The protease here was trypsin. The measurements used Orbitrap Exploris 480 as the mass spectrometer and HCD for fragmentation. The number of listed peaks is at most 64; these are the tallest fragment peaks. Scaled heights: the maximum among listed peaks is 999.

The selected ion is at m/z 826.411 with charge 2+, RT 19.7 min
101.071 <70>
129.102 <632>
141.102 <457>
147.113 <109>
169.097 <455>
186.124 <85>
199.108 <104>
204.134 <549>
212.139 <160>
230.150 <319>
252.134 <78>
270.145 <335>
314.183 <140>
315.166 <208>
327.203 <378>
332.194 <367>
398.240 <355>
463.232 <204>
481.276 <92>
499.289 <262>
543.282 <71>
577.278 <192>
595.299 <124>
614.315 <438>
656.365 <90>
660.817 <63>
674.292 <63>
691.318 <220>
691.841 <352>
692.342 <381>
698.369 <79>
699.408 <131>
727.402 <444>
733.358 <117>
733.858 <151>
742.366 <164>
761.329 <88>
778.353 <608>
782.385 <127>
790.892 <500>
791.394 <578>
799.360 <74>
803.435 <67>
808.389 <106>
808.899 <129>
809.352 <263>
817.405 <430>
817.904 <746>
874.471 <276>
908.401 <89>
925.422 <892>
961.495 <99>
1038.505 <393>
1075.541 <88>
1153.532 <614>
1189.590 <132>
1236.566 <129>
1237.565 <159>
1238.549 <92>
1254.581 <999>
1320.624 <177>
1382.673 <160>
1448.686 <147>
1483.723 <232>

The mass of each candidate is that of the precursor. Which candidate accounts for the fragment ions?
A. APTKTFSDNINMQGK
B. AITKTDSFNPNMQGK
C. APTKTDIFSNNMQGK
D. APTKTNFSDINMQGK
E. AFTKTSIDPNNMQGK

Best fit: C

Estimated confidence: 0.99
Fragment annotation: 147.11 -> y1 | 204.13 -> y2 | 332.19 -> y3 | 463.23 -> y4 | 577.28 -> y5 | 691.32 -> y6 | 778.35 -> y7 | 925.42 -> y8 | 1038.51 -> y9 | 1153.53 -> y10 | 1254.58 -> y11 | 1382.67 -> y12 | 691.84 -> y12 2+ | 1483.72 -> y13 | 742.37 -> y13 2+ | 790.89 -> y14 2+ | 169.10 -> b2 | 270.15 -> b3 | 398.24 -> b4 | 499.29 -> b5 | 614.32 -> b6 | 727.40 -> b7 | 874.47 -> b8 | 961.50 -> b9 | 1075.54 -> b10 | 1189.59 -> b11 | 595.30 -> b11 2+ | 1320.62 -> b12 | 660.82 -> b12 2+ | 1448.69 -> b13 | 129.10 -> y1-H2O | 186.12 -> y2-H2O | 314.18 -> y3-H2O | 315.17 -> y3-NH3 | 674.29 -> y6-NH3 | 761.33 -> y7-NH3 | 908.40 -> y8-NH3 | 1236.57 -> y11-H2O | 733.36 -> y13-H2O 2+ | 733.86 -> y13-NH3 2+ | 782.39 -> y14-NH3 2+ | 252.13 -> b3-H2O | 481.28 -> b5-H2O | 141.10 -> a2 | 699.41 -> a7 | 817.41 -> p-H2O 2+ | 817.90 -> p-NH3 2+ | 199.11 -> PT internal | 212.14 -> TK-H2O internal | 230.15 -> TK internal | 327.20 -> PTK internal | 656.37 -> PTKTDI internal | 101.07 -> Q immonium | 692.34 -> y12 2+ isotope | 791.39 -> y14 2+ isotope | 1237.57 -> y11-H2O isotope